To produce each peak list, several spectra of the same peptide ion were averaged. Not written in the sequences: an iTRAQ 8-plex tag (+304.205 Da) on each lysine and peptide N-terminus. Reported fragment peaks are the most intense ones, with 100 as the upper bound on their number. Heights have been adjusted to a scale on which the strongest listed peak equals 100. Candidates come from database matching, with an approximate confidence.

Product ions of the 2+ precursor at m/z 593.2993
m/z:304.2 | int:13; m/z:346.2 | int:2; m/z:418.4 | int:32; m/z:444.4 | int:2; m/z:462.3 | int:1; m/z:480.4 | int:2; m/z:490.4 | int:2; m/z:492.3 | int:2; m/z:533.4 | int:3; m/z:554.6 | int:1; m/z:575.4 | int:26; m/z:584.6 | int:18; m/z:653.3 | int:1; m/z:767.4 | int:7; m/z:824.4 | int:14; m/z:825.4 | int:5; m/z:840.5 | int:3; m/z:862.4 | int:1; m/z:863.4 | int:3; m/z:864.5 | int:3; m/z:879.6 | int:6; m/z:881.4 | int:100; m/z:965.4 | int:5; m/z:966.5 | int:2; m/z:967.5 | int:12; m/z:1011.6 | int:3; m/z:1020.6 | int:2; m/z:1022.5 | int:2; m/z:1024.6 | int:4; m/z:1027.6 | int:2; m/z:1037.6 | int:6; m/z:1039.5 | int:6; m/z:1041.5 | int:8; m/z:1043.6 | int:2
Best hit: GGGGGSYGGGR (confidence 90%)
Modified residues: only the fixed ones
Chemical formula: C41[13C]7H76N17[15N]O17
Calculated monoisotopic mass: 1184.5841 Da
Explained intensity: 21%
Taxon: Arabidopsis thaliana
Residues whose order the peaks leave open: G5-Y7
Assignments: 346.2 -> y4, 767.4 -> y9, 824.4 -> y10, 533.4 -> b4, 840.5 -> b7, 1011.6 -> b10, 492.3 -> y5-NH3, 879.6 -> b8-H2O, 584.6 -> p-H2O(2+), 825.4 -> y10 13C

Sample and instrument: The biological source of the sample is Arabidopsis thaliana. These are CID spectra. Fragment tolerance: 0.5 m/z.